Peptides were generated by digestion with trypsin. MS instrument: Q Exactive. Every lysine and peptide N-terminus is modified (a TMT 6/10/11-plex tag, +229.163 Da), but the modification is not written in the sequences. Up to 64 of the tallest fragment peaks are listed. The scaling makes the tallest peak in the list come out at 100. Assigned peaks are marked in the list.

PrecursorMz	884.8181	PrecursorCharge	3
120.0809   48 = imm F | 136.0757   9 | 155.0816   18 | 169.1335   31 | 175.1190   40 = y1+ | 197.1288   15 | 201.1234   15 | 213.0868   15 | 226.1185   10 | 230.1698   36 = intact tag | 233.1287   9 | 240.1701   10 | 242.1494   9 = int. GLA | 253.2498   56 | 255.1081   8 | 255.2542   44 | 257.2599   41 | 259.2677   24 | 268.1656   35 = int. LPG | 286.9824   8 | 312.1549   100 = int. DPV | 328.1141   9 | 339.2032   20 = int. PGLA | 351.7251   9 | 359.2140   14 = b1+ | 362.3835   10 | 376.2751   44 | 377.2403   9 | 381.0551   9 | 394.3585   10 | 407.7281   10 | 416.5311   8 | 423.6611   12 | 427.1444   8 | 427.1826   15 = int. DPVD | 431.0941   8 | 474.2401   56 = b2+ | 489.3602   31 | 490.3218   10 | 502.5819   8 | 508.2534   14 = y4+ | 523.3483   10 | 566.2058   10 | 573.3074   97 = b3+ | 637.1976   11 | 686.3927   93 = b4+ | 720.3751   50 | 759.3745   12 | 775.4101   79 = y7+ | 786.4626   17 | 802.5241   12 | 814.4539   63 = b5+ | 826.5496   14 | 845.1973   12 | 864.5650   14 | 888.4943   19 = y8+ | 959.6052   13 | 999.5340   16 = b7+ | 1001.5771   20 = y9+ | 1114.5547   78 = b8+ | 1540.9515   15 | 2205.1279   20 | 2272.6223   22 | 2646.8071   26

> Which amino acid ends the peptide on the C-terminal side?
R (arginine).

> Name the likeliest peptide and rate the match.
1. EDVLQANDPVDILLLPGLAFDR | 99%

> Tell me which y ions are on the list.
y1, y4, y7, y8 and y9.

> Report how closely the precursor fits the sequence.
Calc. m/z 884.8197, error -1.8 ppm.